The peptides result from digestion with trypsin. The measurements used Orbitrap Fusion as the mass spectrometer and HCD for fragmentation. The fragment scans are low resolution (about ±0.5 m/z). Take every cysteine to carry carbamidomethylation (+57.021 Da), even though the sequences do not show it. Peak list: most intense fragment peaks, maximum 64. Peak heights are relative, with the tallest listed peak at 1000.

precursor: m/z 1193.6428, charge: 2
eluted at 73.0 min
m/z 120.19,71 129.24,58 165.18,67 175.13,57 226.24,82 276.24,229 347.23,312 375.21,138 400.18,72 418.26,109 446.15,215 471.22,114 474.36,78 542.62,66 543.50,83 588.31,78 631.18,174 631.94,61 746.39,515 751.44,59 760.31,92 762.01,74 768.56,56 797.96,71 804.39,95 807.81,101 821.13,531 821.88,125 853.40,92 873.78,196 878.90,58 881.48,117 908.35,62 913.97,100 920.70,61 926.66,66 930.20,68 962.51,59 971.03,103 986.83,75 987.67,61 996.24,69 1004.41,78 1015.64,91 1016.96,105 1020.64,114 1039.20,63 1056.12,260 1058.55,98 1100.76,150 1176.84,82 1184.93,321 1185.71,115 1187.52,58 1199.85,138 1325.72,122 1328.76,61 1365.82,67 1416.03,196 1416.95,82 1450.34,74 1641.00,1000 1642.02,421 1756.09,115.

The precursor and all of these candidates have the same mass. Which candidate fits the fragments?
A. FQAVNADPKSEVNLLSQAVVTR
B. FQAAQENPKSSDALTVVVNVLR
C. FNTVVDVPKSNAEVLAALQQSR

Choice A, FQAVNADPKSEVNLLSQAVVTR. The number of matched b and y ions is 25 for A, 7 for B and 7 for C.

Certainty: very strong, 99%
Identified fragments: y1 = 175.13; y2 or b2 = 276.24; b3 = 347.23; y3 = 375.21; a4 = 418.26; b4 = 446.15; y4 = 474.36; b5-NH3 = 543.50; b6 = 631.18; b7 = 746.39; y7 = 760.31; y15++ = 821.13; y8 = 873.78; y16++ = 878.90; y17++ = 913.97; y18++ = 971.03; y9 = 986.83; y19++ = 1020.64; y20++ or b20++ = 1056.12; b10 = 1058.55; y10 = 1100.76; prec-H2O++ = 1184.93; b11 = 1187.52; y11 = 1199.85; y12 = 1328.76; y13 = 1416.03; y13 iso1 = 1416.95; y15 = 1641.00; y15 iso1 = 1642.02; y16 = 1756.09